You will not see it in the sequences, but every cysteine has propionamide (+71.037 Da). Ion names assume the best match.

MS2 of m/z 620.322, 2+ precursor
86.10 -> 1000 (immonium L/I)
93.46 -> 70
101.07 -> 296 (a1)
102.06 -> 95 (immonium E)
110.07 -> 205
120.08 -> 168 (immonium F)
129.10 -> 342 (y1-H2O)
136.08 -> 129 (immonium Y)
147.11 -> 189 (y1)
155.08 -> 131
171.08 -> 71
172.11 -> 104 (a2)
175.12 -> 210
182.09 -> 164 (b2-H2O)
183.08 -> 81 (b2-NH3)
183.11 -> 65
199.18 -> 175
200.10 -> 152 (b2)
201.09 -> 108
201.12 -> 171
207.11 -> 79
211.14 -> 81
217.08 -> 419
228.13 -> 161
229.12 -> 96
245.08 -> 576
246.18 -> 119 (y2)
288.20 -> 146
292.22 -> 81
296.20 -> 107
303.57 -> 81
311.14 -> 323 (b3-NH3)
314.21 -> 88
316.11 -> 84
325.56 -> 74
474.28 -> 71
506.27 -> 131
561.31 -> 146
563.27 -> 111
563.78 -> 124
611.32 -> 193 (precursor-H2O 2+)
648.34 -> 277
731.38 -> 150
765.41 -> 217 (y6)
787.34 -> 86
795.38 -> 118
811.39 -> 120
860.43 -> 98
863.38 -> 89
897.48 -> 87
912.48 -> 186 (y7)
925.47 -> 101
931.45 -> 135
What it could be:
1. QAQFYENIVK (98%)
Monoisotopic mass: 1238.6295 Da | Share of listed intensity explained: 42% | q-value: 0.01 | Organism: Bos taurus | Precursor neutral mass: 1238.629 Da | Order not shown by the fragments: Q1-A2, Y5-I8
Probable co-eluting peptide: DEAEM[Oxidation]SSWLR [z=2] - 175.12 [y1], 245.08 [b2], 288.20 [y2], 316.11 [b3], 561.31 [y4], 648.34 [y5], 795.38 [y6]

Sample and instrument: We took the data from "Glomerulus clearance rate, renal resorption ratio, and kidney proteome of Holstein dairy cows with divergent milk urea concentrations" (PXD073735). Species: Bos taurus. Recorded for this sample: strain: German Holstein; material: kidney cortex and medulla; medium: total mixed ration, 15% crude protein. enzyme=trypsin. Instrument | Q Exactive HF.